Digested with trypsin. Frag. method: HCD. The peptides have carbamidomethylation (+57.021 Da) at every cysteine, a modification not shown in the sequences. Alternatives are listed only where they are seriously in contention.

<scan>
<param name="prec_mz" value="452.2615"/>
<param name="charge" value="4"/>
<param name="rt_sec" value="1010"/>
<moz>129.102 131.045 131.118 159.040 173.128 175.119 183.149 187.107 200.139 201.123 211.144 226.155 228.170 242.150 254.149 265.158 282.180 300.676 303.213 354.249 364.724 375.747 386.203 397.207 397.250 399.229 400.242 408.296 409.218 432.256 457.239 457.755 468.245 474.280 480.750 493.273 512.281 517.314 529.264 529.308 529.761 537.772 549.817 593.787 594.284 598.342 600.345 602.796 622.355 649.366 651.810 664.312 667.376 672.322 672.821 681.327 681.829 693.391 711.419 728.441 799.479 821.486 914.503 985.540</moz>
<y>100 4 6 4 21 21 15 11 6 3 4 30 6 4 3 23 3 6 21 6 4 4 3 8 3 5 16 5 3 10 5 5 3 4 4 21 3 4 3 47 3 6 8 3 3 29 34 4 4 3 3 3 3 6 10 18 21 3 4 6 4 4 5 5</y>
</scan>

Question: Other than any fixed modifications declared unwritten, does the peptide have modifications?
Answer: Yes, the peptide carries carbamylation on the N-terminus.

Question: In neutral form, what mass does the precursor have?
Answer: Applying (m/z − 1.00728) × 4 yields 1805.017 Da.

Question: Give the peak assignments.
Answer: a1 = 131.045, b1 = 159.040, y1 = 175.119, internal PI-CO = 183.149, internal AK = 200.139, internal PI = 211.144, internal KP = 226.155, internal VK = 228.170, y4++ = 265.158, internal PIA = 282.180, y5++ = 300.676, y2 = 303.213, internal KPK = 354.249, y6++ = 364.724, b3 = 386.203, internal PIAD = 397.207, y11+++ = 399.229, y7++ = 400.242, y3 = 432.256, y8++ = 457.755, internal PIADA = 468.245, y13+++ = 474.280, y9++ = 493.273, y4-NH3 = 512.281, y4 = 529.308, y10++ = 549.817, y11++ = 598.342, y5 = 600.345, internal PKPIAD = 622.355, y6-NH3 = 711.419, y6 = 728.441, y7 = 799.479, b7 = 821.486, y8 = 914.503, y9 = 985.540

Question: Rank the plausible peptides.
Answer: (+43.01)-DVKPKPIADAKAPEKR, probability 0.99